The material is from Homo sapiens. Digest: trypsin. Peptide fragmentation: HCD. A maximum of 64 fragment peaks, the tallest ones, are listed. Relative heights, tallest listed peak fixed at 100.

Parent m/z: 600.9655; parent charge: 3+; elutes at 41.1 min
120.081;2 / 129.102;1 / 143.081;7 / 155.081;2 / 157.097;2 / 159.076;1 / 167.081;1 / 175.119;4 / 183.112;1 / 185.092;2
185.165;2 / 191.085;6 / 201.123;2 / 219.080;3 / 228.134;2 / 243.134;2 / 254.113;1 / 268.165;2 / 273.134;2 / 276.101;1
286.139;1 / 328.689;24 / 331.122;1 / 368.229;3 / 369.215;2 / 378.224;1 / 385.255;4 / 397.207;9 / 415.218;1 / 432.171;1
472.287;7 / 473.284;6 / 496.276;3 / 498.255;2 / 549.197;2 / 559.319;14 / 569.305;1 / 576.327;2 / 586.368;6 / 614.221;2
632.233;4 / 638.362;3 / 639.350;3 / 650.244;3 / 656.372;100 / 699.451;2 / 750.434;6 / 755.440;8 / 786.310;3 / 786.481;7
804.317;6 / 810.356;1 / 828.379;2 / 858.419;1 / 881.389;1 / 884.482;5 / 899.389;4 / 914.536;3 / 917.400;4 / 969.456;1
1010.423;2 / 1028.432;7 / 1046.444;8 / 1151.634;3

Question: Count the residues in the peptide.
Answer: The peptide has 18 residues.

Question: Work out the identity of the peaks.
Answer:
ion	m/z
y(1)	175.119
y(3)	385.255
y(4)	472.287
y(5)	559.319
y(6)	656.372
y(6)++	328.689
y(7)	755.440
y(7)++	378.224
y(8)	884.482
y(11)	1151.634
y(11)++	576.327
b(2)	219.080
b(3)	276.101
b(6)	549.197
b(7)	650.244
b(9)	804.317
b(10)	917.400
b(11)	1046.444
y(3)-NH3	368.229
y(4)-NH3++	228.134
y(6)-H2O	638.362
y(6)-NH3	639.350
y(7)-H2O++	369.215
b(7)-H2O	632.233
b(9)-H2O	786.310
b(10)-H2O	899.389
b(11)-H2O	1028.432
a(2)	191.085
internal PG	155.081
internal PS-CO	157.097
internal GT	159.076
internal PS-H2O	167.081
internal PS	185.092
internal LE	243.134
internal PGL	268.165
internal GTGD	331.122
internal PGLE	397.207
internal PGLEV	496.276

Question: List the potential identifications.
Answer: SMGTGDTPGLEVPSSPLR, 99%